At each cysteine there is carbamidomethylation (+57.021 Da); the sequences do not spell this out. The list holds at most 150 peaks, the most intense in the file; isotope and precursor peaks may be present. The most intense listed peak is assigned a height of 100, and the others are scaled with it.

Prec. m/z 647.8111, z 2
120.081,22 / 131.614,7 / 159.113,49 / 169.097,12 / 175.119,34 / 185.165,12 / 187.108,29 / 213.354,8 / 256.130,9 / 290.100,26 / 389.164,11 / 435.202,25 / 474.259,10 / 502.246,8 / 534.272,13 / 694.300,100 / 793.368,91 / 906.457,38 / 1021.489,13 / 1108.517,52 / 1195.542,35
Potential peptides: {"VSSDLVCVMER": "high"}
Modifications: only the fixed ones | Formula: C52H91N15O19S2 | Mass error: +1.5 ppm | Bonds covered: 9 of 10 | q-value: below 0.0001 | Protein: ABC transporter ATP-binding protein (MLI01_17740, A0A4Y4B7W5) | Residues: 506-516 | Order taken from the database: M9-E10
Assigned peaks: [(175.119, "y1"), (435.202, "y3"), (534.272, "y4"), (694.300, "y5"), (793.368, "y6"), (906.457, "y7"), (1021.489, "y8"), (1108.517, "y9"), (1195.542, "y10"), (187.108, "b2"), (389.164, "b4"), (502.246, "b5"), (169.097, "b2-18"), (256.130, "b3-18"), (159.113, "a2"), (474.259, "a5"), (290.100, "internal SSD")]

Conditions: Source species: Microbacterium sp. The sample: strain: HG3. Digested with trypsin. The mass spectrometer was Q Exactive HF.